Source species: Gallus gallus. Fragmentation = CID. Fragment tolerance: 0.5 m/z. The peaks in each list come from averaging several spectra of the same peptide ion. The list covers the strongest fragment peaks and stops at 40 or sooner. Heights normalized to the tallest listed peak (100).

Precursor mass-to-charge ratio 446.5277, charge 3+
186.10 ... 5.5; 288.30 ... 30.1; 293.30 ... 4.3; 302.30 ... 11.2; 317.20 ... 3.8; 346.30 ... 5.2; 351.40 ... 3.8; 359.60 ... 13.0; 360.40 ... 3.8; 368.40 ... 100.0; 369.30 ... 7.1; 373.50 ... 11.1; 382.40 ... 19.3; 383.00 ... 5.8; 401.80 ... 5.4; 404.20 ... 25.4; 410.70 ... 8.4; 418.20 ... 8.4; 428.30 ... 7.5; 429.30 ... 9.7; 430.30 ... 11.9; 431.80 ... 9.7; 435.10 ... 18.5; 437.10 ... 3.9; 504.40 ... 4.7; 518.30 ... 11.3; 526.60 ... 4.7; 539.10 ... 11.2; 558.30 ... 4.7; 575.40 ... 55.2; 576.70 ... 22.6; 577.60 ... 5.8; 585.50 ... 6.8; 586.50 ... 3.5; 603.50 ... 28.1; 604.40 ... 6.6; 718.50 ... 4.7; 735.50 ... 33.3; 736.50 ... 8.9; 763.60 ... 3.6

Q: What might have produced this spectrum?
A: GKTC(+57.02)GVC(+57.02)GNNDR [99%]

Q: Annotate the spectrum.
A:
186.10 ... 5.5 b2; 288.30 ... 30.1 y5(2+); 293.30 ... 4.3 ?; 302.30 ... 11.2 b6(2+); 317.20 ... 3.8 ?; 346.30 ... 5.2 ?; 351.40 ... 3.8 ?; 359.60 ... 13.0 ?; 360.40 ... 3.8 ?; 368.40 ... 100.0 y6(2+); 369.30 ... 7.1 ?; 373.50 ... 11.1 b7-H2O(2+); 382.40 ... 19.3 b7(2+); 383.00 ... 5.8 ?; 401.80 ... 5.4 ?; 404.20 ... 25.4 y3; 410.70 ... 8.4 b8(2+); 418.20 ... 8.4 ?; 428.30 ... 7.5 ?; 429.30 ... 9.7 b4-H2O; 430.30 ... 11.9 b4-NH3; 431.80 ... 9.7 ?; 435.10 ... 18.5 ?; 437.10 ... 3.9 ?; 504.40 ... 4.7 b5; 518.30 ... 11.3 y4; 526.60 ... 4.7 y9(2+); 539.10 ... 11.2 ?; 558.30 ... 4.7 y5-NH3; 575.40 ... 55.2 y5; 576.70 ... 22.6 y10(2+); 577.60 ... 5.8 ?; 585.50 ... 6.8 b6-H2O; 586.50 ... 3.5 b6-H2O 13C; 603.50 ... 28.1 b6; 604.40 ... 6.6 b6 13C; 718.50 ... 4.7 ?; 735.50 ... 33.3 y6; 736.50 ... 8.9 y6 13C; 763.60 ... 3.6 b7

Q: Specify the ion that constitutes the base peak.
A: m/z 368.40 is assigned as y6(2+), that is, the last 6 residues (CGNNDR), charge 2+.

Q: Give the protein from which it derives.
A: Vitellogenin-1 (VTG1, P87498), residues 1775 to 1786.